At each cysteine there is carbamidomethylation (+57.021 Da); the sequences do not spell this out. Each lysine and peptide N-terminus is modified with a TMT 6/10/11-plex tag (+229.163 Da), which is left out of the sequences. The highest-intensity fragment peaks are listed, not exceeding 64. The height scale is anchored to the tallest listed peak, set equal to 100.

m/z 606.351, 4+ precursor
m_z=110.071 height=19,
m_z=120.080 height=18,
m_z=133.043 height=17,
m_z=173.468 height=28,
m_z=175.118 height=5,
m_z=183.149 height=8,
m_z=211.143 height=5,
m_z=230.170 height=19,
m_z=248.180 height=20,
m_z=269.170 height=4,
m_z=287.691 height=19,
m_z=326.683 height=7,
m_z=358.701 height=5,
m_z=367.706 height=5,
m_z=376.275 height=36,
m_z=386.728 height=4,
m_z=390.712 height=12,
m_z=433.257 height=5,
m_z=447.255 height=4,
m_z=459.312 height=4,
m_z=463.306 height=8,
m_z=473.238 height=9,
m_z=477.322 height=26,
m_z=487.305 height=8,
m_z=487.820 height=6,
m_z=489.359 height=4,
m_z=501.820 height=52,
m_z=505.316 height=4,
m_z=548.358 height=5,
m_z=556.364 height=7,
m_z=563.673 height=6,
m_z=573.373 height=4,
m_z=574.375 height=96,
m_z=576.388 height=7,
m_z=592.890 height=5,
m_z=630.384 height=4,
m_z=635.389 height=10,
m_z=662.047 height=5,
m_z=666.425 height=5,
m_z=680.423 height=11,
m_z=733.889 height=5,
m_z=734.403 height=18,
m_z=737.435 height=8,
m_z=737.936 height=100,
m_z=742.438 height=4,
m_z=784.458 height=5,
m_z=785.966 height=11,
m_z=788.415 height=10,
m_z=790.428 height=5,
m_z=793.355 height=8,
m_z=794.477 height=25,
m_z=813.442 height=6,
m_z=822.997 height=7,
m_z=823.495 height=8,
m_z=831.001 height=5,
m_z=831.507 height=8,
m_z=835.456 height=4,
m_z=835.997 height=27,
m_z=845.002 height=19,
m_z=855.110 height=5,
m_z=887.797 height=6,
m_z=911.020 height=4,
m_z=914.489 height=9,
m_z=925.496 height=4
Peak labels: {"376.275": "y1 +K", "477.322": "y2 +T", "574.375": "y3 +P", "287.691": "y3^2", "734.403": "y4 +C", "367.706": "y4^2", "835.456": "y5 +T", "501.820": "b5^2", "680.423": "b8^2 +PLF", "737.936": "b9^2 +D", "794.477": "b10^2 +L", "845.002": "b11^2 +T", "459.312": "y2-H2O", "556.364": "y3-H2O", "358.701": "y4-H2O^2", "785.966": "b10-NH3^2", "835.997": "b11-H2O^2", "183.149": "int PL-CO", "211.143": "int PL", "473.238": "int PLFD", "120.080": "Imm-F", "133.043": "Imm-C(cam)", "230.170": "intact tag"}
Best candidate: NLSTKPLFDLTCPTK (confidence 0.99)
Modifications: only the fixed ones
Formula: C101[13C]12H187N22[15N]3O30S
Protein: Uncharacterized protein (CTHT_0071830, G0SFR4)
Location: 301-315
Species: Chaetomium thermophilum
Order not fixed by the main ion series: N1-K5, P6-F8

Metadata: Sample organism: Thermochaetoides thermophila. Recorded for this sample: strain: CGMCC 3.17990; material: mycelium; medium: CCM medium; time: 3 days growth; temperature: 30, 50 and 55 °C mixed in one TMT set; fraction: 7. Proteolysis: trypsin. The mass spectrometer used was Q Exactive Plus, with HCD as the fragmentation method.